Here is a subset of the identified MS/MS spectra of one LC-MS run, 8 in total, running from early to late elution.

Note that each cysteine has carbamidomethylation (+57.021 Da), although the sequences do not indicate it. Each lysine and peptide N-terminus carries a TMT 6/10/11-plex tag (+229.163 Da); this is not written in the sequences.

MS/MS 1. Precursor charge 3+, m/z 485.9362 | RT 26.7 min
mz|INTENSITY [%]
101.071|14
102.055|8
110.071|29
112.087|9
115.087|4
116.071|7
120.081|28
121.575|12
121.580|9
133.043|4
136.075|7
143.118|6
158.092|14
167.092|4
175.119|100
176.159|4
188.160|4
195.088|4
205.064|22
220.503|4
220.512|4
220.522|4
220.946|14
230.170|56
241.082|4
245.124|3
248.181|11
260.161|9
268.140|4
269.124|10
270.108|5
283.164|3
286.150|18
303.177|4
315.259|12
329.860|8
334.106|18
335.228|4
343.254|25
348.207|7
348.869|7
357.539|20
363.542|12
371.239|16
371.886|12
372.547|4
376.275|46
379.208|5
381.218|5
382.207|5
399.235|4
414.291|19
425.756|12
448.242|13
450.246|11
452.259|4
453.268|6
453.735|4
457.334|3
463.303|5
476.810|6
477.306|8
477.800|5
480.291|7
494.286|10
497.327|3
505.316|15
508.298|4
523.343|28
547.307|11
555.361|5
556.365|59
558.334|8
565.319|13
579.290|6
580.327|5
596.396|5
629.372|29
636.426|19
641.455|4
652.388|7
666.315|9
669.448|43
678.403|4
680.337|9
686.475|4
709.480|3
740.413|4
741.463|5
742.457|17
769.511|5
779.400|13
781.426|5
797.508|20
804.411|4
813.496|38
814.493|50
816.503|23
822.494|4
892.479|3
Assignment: M[Oxidation]AVQEFEK
Certainty: 90%
Peak assignments: 101.071 -> imm. Q | 102.055 -> imm. E | 120.081 -> imm. F | 230.170 -> whole tag | 376.275 -> y1 | 382.207 -> y4-18(2+) | 448.242 -> b2 | 505.316 -> y2 | 547.307 -> b3 | 652.388 -> y3 | 740.413 -> b5-64 | 781.426 -> y4 | 804.411 -> b5

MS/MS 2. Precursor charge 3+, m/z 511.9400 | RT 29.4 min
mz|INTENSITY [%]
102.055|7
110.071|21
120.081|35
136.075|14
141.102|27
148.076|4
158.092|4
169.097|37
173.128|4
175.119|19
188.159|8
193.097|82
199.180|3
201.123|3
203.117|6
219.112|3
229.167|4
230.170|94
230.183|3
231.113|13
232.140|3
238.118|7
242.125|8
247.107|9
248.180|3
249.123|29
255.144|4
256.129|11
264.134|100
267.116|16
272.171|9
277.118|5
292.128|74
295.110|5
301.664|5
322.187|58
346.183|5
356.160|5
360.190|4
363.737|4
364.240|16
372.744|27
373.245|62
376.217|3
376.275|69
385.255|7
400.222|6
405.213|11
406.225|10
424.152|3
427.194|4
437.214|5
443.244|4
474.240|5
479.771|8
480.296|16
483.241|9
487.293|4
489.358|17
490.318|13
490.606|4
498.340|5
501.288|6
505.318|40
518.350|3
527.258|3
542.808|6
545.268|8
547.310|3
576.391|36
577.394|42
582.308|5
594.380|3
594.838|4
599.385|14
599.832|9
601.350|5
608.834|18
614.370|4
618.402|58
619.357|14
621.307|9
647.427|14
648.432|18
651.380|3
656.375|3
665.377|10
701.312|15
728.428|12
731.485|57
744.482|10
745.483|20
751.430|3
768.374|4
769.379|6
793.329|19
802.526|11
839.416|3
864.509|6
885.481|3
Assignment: GM[Oxidation]LYELVHGNR
Certainty: 90%
Peak assignments: 102.055 -> imm. E | 110.071 -> imm. H | 136.075 -> imm. Y | 158.092 -> y1-17 | 175.119 -> y1 | 230.170 -> whole tag | 242.125 -> y4(2+) | 346.183 -> y3 | 483.241 -> y4 | 490.606 -> parent-64(3+) | 547.310 -> b3 | 582.308 -> y5 | 839.416 -> b5

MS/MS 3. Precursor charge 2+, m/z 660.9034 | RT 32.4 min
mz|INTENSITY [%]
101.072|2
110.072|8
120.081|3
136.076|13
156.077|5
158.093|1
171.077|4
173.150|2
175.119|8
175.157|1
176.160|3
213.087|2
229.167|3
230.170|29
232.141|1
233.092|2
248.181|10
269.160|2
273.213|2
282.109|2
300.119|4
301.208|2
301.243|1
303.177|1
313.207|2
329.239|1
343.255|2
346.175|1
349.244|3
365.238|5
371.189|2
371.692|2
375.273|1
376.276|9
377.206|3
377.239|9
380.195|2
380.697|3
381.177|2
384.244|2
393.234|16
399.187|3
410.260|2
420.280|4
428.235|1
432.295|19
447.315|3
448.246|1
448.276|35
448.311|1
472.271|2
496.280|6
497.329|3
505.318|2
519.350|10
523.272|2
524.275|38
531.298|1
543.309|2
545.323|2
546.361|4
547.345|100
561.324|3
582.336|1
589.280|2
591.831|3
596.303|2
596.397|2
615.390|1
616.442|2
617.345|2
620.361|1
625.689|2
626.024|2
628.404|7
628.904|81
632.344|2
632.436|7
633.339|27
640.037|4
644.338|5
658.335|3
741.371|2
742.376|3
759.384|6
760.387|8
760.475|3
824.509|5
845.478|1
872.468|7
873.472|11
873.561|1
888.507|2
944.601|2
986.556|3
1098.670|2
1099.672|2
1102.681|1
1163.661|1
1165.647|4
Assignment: M[Oxidation]AIVLDGK
Certainty: 90%
Peak assignments: 230.170 -> whole tag | 376.276 -> y1 | 377.206 -> b1 | 384.244 -> b2-64 | 448.246 -> b2 | 497.329 -> b3-64 | 531.298 -> y3-17 | 561.324 -> b3 | 596.397 -> b4-64 | 628.904 -> parent-64(2+) | 760.475 -> y5 | 824.509 -> b6-64 | 873.561 -> y6 | 888.507 -> b6 | 944.601 -> y7

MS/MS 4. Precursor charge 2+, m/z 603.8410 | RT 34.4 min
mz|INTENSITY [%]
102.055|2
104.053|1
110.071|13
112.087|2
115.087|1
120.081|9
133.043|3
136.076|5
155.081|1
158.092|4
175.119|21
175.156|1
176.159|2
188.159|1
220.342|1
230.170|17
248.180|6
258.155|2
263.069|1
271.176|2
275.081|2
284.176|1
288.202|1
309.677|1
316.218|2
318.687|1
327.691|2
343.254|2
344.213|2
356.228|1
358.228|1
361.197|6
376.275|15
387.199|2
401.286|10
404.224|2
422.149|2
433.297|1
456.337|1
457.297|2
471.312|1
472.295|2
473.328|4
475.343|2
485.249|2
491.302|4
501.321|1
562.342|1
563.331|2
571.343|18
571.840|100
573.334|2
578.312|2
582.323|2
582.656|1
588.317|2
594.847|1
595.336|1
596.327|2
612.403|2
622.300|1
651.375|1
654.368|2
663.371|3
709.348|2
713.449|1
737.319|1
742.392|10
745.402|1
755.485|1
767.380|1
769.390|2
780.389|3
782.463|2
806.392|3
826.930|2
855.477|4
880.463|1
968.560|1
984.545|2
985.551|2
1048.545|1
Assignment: NLSM[Oxidation]DILR
Certainty: 90%
Peak assignments: 104.053 -> imm. M | 112.087 -> imm. R-17 | 158.092 -> y1-17 | 175.119 -> y1 | 230.170 -> whole tag | 271.176 -> y2-17 | 288.202 -> y2 | 316.218 -> a1 | 344.213 -> b1 | 401.286 -> y3 | 457.297 -> b2 | 571.840 -> parent-64(2+) | 742.392 -> b5-64 | 806.392 -> b5 | 855.477 -> b6-64 | 968.560 -> b7-64

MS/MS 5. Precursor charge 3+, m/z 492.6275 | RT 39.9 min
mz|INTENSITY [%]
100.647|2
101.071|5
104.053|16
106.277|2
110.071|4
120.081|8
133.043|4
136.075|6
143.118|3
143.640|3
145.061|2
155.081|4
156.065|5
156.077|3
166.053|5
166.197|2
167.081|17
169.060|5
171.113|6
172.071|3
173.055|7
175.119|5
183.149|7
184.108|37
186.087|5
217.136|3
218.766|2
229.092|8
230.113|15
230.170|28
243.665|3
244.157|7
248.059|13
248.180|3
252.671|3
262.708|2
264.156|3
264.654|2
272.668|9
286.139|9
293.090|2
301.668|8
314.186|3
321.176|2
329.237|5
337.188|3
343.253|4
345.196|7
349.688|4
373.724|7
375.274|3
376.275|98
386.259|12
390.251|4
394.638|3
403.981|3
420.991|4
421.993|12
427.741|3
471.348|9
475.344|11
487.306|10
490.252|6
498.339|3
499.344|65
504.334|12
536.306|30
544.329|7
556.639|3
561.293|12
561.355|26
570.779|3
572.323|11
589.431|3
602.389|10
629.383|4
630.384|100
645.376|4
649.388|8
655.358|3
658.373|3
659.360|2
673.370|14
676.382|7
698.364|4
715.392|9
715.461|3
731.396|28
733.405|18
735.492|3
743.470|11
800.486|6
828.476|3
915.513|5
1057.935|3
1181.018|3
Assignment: VGLMLGDGQK
Certainty: 99%
Peak assignments: 101.071 -> imm. Q | 104.053 -> imm. M | 143.118 -> GL-28 internal | 145.061 -> GD-28 internal | 171.113 -> GL internal | 173.055 -> GD internal | 186.087 -> GQ internal | 230.170 -> whole tag | 244.157 -> y2-17(2+) | 252.671 -> y2(2+) | 272.668 -> y3-17(2+) | 286.139 -> LGD internal | 329.237 -> b1 | 376.275 -> y1 | 386.259 -> b2 | 471.348 -> a3 | 487.306 -> y2-17 | 499.344 -> b3 | 504.334 -> y2 | 544.329 -> y3-17 | 561.355 -> y3 | 602.389 -> a4 | 630.384 -> b4 | 658.373 -> y4-18 | 659.360 -> y4-17 | 676.382 -> y4 | 715.392 -> y5-18 | 733.405 -> y5 | 743.470 -> b5 | 800.486 -> b6 | 828.476 -> y6-18 | 915.513 -> b7

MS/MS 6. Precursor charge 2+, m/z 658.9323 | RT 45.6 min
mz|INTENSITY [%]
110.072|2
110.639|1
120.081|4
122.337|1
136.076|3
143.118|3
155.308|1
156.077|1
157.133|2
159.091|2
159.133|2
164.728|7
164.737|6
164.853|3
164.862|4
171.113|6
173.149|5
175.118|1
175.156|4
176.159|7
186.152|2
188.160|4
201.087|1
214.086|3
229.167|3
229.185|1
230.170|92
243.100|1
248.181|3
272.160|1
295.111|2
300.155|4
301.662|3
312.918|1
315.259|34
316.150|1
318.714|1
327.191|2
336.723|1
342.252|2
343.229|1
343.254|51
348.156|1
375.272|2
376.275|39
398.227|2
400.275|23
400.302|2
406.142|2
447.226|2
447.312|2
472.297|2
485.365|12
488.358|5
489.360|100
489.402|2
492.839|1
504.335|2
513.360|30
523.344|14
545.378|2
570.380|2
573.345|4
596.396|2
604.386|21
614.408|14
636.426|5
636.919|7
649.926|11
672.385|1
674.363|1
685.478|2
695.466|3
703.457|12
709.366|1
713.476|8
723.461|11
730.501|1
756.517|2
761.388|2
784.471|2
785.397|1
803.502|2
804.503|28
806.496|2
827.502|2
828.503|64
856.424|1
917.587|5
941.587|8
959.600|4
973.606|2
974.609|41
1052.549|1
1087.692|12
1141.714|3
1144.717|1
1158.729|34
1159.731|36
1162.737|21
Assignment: IGITVDLK
Certainty: 99%
Peak assignments: 143.118 -> GI-28 internal | 171.113 -> GI internal | 230.170 -> whole tag | 272.160 -> GIT internal | 315.259 -> a1 | 316.150 -> TVD internal | 343.229 -> y4-18(2+) | 343.254 -> b1 | 376.275 -> y1 | 400.275 -> b2 | 485.365 -> a3 | 489.360 -> y2 | 513.360 -> b3 | 596.396 -> b4-18 | 604.386 -> y3 | 614.408 -> b4 | 649.926 -> parent-18(2+) | 685.478 -> a5 | 695.466 -> b5-18 | 703.457 -> y4 | 713.476 -> b5 | 804.503 -> y5 | 828.503 -> b6 | 917.587 -> y6 | 941.587 -> b7 | 974.609 -> y7

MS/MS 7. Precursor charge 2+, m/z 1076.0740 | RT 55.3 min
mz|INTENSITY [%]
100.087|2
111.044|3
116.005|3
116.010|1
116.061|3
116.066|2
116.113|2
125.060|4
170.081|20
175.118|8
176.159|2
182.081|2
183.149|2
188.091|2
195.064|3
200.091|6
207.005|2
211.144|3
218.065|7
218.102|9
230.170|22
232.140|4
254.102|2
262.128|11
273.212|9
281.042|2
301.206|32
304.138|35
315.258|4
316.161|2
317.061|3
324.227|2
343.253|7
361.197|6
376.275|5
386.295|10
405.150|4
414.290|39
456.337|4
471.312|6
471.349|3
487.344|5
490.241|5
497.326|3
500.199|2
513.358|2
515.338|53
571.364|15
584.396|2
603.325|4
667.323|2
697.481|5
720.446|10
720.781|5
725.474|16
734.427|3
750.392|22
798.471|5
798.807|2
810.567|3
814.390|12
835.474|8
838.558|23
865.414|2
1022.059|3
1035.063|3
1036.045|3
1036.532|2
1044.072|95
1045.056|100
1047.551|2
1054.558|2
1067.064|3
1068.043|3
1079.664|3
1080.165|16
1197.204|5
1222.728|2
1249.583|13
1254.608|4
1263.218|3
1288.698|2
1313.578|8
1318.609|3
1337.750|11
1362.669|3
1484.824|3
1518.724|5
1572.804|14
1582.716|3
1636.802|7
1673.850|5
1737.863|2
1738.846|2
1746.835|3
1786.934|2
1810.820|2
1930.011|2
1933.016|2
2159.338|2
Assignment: AITPILPSAEDFPFTM[Oxidation]R
Certainty: 99%
Peak assignments: 175.118 -> y1 | 230.170 -> whole tag | 273.212 -> a1 | 301.206 -> b1 | 324.227 -> PIL internal | 386.295 -> a2 | 414.290 -> b2 | 487.344 -> a3 | 497.326 -> b3-18 | 500.199 -> PSAED internal | 515.338 -> b3 | 603.325 -> y5-64 | 667.323 -> y5 | 697.481 -> a5 | 725.474 -> b5 | 750.392 -> y6-64 | 810.567 -> a6 | 814.390 -> y6 | 838.558 -> b6 | 865.414 -> y7-64 | 1044.072 -> parent-64(2+) | 1067.064 -> parent-18(2+) | 1222.728 -> b10 | 1249.583 -> y11-64 | 1313.578 -> y11 | 1337.750 -> b11 | 1362.669 -> y12-64 | 1484.824 -> b12 | 1572.804 -> y14-64 | 1636.802 -> y14 | 1673.850 -> y15-64 | 1737.863 -> y15 | 1786.934 -> y16-64
Probably mixed in: ILDYTPINEIM[Oxidation]DEWR (2+, m/z 1077.05): 361.197 -> y2 | 456.337 -> b2 | 490.241 -> y3 | 571.364 -> b3 | 734.427 -> b4 | 835.474 -> b5 | 1288.698 -> b9 | 1318.609 -> y10 | 1582.716 -> y12 | 1810.820 -> y14

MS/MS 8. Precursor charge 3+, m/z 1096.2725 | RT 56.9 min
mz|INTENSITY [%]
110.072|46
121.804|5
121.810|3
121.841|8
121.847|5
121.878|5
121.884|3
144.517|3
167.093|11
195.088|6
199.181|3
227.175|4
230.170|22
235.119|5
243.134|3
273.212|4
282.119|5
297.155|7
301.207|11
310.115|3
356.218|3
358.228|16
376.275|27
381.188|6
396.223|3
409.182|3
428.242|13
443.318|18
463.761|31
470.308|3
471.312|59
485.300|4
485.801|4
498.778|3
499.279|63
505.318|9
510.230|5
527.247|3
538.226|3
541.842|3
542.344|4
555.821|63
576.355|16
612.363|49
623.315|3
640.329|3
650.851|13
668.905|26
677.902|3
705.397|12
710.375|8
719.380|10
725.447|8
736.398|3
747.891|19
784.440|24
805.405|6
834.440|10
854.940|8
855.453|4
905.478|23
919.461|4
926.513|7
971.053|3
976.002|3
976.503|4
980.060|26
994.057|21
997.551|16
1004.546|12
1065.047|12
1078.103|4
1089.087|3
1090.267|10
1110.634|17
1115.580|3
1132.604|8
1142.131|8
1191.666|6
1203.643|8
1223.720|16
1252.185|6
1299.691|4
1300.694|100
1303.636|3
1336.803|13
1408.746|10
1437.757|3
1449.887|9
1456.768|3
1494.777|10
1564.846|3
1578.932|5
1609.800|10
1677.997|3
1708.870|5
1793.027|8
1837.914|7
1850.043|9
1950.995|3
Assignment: AGLPTDAAALLLIEVDGHPAQVAEEAEK
Certainty: 99%
Peak assignments: 110.072 -> imm. H | 167.093 -> GH-28 internal | 195.088 -> GH internal | 199.181 -> LL-28 internal | 227.175 -> LL internal | 230.170 -> whole tag | 235.119 -> HP internal | 243.134 -> IE internal | 273.212 -> a1 | 297.155 -> PAQ internal | 301.207 -> b1 | 310.115 -> DGH internal | 356.218 -> LIE internal | 358.228 -> b2 | 376.275 -> y1 | 396.223 -> PAQV internal | 409.182 -> VDGH internal | 443.318 -> a3 | 471.312 -> b3 | 505.318 -> y2 | 527.247 -> PTDAAA internal | 576.355 -> y3 | 650.851 -> y10(2+) | 705.397 -> y4 | 710.375 -> y11-18(2+) | 719.380 -> y11(2+) | 747.891 -> y12(2+) | 784.440 -> b6 | 805.405 -> y13(2+) | 834.440 -> y5 | 854.940 -> y14(2+) | 905.478 -> y6 | 919.461 -> y15(2+) | 926.513 -> b8 | 976.002 -> y16(2+) | 976.503 -> y16(2+) iso1 | 994.057 -> b18(2+) | 997.551 -> b9 | 1004.546 -> y7 | 1078.103 -> b20(2+) | 1089.087 -> y18(2+) | 1090.267 -> parent-18(3+) | 1110.634 -> b10 | 1115.580 -> y8-17 | 1132.604 -> y8 | 1142.131 -> b21(2+) | 1191.666 -> b22(2+) | 1203.643 -> y9 | 1223.720 -> b11 | 1252.185 -> y22(2+) | 1300.694 -> y10 | 1336.803 -> b12 | 1408.746 -> y25(2+) | 1437.757 -> y11 | 1449.887 -> b13 | 1456.768 -> y26-17(2+) | 1494.777 -> y12 | 1578.932 -> b14 | 1609.800 -> y13 | 1677.997 -> b15 | 1708.870 -> y14 | 1793.027 -> b16 | 1837.914 -> y15 | 1850.043 -> b17 | 1950.995 -> y16

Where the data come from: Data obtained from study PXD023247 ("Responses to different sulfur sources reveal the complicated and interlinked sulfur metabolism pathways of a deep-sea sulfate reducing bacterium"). The biological material was derived from Oceanidesulfovibrio marinus. Recorded for this sample: run type: fraction series; strain: CS1; material: cells. Digestion enzyme: trypsin. Tandem mass spectra were obtained on Q Exactive Plus by means of HCD fragmentation.